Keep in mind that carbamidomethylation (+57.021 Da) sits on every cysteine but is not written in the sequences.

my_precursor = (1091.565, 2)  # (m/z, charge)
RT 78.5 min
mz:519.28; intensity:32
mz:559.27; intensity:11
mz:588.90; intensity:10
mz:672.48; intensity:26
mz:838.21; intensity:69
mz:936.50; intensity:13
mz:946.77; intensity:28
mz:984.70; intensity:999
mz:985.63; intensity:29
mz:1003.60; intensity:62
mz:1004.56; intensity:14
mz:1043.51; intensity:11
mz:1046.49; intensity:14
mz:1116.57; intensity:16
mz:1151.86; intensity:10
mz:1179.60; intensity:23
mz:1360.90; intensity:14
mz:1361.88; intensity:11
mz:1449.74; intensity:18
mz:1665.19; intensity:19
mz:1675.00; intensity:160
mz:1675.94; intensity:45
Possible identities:
* ITPPVPCGPFIGPGCLPQFK (0.90)
Elemental formula: C102H156N24O25S2
Share of listed intensity explained: 88%
Bond coverage: 5 of 19
Measured neutral mass: 2181.115 Da
Peak identities:
519.28 → y4
946.77 → y8
1003.60 → y9
1675.00 → y15
838.21 → y15^2
984.70 → y18^2
1179.60 → b11
1004.56 → y9 M+1
1675.94 → y15 M+1

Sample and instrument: The analysed material came from Sus scrofa domesticus. The sample: strain: Pietrain; material: epididymal spermatozoa; health: mature fertile; fraction: gel band 16; extract: SDS extraction, SDS-PAGE in-gel tryptic digest. Peptides were produced with trypsin as the protease. The mass spectrometer used was LTQ Orbitrap Velos, with CID as the fragmentation method. Fragment m/z values are accurate only to about 0.5.